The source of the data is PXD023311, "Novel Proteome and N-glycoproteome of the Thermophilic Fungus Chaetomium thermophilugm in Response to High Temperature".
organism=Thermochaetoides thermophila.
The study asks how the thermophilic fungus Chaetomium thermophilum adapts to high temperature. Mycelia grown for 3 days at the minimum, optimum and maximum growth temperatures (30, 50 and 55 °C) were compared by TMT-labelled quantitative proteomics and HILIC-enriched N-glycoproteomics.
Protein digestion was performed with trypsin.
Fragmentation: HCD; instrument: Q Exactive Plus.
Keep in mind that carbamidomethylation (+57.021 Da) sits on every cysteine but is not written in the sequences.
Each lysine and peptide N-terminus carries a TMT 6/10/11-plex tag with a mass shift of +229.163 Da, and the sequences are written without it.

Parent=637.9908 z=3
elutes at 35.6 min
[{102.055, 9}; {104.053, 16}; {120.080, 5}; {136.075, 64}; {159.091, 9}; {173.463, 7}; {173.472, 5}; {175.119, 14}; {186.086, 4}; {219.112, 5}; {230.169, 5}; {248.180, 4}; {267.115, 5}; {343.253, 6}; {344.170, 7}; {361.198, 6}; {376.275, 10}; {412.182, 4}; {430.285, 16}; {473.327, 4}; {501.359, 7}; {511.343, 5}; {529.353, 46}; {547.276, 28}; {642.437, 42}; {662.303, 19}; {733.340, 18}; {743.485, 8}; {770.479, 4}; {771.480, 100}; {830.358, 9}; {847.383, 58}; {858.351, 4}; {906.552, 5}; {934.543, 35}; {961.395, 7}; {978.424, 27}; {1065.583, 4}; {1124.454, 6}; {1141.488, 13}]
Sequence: ISVLEYMNADWWR (secure)
Modified residues: only the fixed ones
Share of listed intensity explained: 91%
Bond coverage: 12 of 12
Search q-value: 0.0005
Order not shown by the fragments: none
Peak identities:
- y1 +R, 175.119
- y2 +W, 361.198
- y3 +W, 547.276
- y4 +D, 662.303
- y5 +A, 733.340
- y6 +N, 847.383
- y7 +M, 978.424
- y8 +Y, 1141.488
- b1 +I, 343.253
- b2 +S, 430.285
- b3 +V, 529.353
- b4 +L, 642.437
- b5 +E, 771.480
- b6 +Y, 934.543
- b7 +M, 1065.583
- y2-17, 344.170
- y6-17, 830.358
- y7-17, 961.395
- y8-17, 1124.454
- b3-18, 511.343
- a3, 501.359
- a5, 743.485
- a6, 906.552
- int(NA), 186.086
- imm E, 102.055
- imm M, 104.053
- imm Y, 136.075
- imm W, 159.091
- whole tag, 230.169